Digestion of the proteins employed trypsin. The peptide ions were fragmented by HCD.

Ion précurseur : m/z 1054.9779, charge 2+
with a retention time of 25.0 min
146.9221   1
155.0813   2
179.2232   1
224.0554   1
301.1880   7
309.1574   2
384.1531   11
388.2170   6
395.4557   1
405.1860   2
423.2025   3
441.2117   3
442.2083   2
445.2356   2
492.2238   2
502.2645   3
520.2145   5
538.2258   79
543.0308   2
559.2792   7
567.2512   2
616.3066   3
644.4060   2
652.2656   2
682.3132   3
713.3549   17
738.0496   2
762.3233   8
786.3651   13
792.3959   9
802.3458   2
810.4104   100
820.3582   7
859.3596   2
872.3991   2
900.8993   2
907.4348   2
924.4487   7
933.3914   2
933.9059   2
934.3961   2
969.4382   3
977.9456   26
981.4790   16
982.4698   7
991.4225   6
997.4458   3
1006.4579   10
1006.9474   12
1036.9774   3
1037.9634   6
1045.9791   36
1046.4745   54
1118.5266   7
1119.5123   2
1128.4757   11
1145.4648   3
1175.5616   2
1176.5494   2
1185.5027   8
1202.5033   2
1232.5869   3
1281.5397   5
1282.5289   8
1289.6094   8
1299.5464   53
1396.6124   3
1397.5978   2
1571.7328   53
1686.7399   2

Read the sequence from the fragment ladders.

A precursor at m/z 1054.9779 with charge 2+ means a neutral mass of 2107.941 Da.

y series (read from the C-terminus; start 19.018, water plus a proton):
y ion 301.1880: +282.1702 = a gap, left open
y ion 388.2170: +87.0290 = S
y ion 445.2356: +57.0186 = G
y ion 502.2645: +57.0289 = G
y ion 559.2792: +57.0147 = G
y ion 616.3066: +57.0274 = G
y ion 713.3549: +97.0483 = P
y ion 810.4104: +97.0555 = P
y ion 924.4487: +114.0383 = N
y ion 981.4790: +57.0303 = G
y ion 1118.5266: +137.0476 = H
y ion 1175.5616: +57.0350 = G
y ion 1232.5869: +57.0253 = G
y ion 1289.6094: +57.0225 = G
y ion 1571.7328: +282.1234 = a gap, left open
y ion 1686.7399: +115.0071 = a mass that would fit D
From the last y ion to the whole peptide (MH+): 422.21 = a gap, left open

Here is the b series, read from the N-terminus and starting from a proton (1.007):
b2 155.0813: +154.0740 = possibly G + P
b4 309.1574: +154.0761 = possibly G + P
b ion 423.2025: +114.0451 = a mass that would fit N, or G + G
b ion 538.2258: +115.0233 = a mass that would fit D
b ion 652.2656: +114.0398 = a mass that would fit N, or G + G
b ion 820.3582: +168.0926 = possibly A + P
b ion 934.3961: +114.0379 = a mass that would fit N, or G + G
b ion 991.4225: +57.0264 = G
b ion 1128.4757: +137.0532 = H
b ion 1185.5027: +57.0270 = G
b ion 1299.5464: +114.0437 = N
b ion 1396.6124: +97.0660 = P

These steps get as far as <gap 154.0740><gap 154.0761><gap 114.0451><gap 115.0233><gap 114.0398><gap 168.0926>GGGHGNPPGGGGS<gap 282.1702>, leaving the gaps open.

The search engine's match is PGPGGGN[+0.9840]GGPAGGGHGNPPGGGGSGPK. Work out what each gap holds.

PG weighs 154.074, for the gap of 154.0740.
PG weighs 154.074, for the gap of 154.0761.
GG weighs 114.043, for the gap of 114.0451.
N[+0.9840] weighs 115.027, for the gap of 115.0233.
GG weighs 114.043, for the gap of 114.0398.
PA weighs 168.090, for the gap of 168.0926.
GPK weighs 282.169, for the gap of 282.1702.
Its calculated mass is 2107.942 Da, and the precursor gives 2107.941.

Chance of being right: 0.99
Matched peaks: 155.08 is b2; 301.19 is y3; 309.16 is b4; 384.15 is PGGGN[+0.9840] internal; 388.22 is y4; 405.19 is b6-H2O; 423.20 is b6; 445.24 is y5; 502.26 is y6; 520.21 is b7-H2O; 538.23 is b7; 559.28 is y7; 616.31 is y8; 652.27 is b9; 713.35 is y9; 786.37 is y20^2; 792.40 is y10-H2O; 802.35 is b11-H2O; 810.41 is y10; 820.36 is b11; 859.36 is b12-H2O; 872.40 is y22^2; 900.90 is y23^2; 907.43 is y11-NH3; 924.45 is y11; 933.39 is b25^2; 934.40 is b13; 969.44 is y25-NH3^2; 977.95 is y25^2; 981.48 is y12; 991.42 is b14; 997.45 is y26-H2O^2; 1006.46 is y26^2; 1045.98 is p-H2O^2; 1046.47 is p-NH3^2; 1118.53 is y13; 1128.48 is b15; 1175.56 is y14; 1185.50 is b16; 1232.59 is y15; 1281.54 is b17-H2O; 1282.53 is b17-NH3; 1289.61 is y16; 1299.55 is b17; 1396.61 is b18; 1571.73 is y20; 1686.74 is y21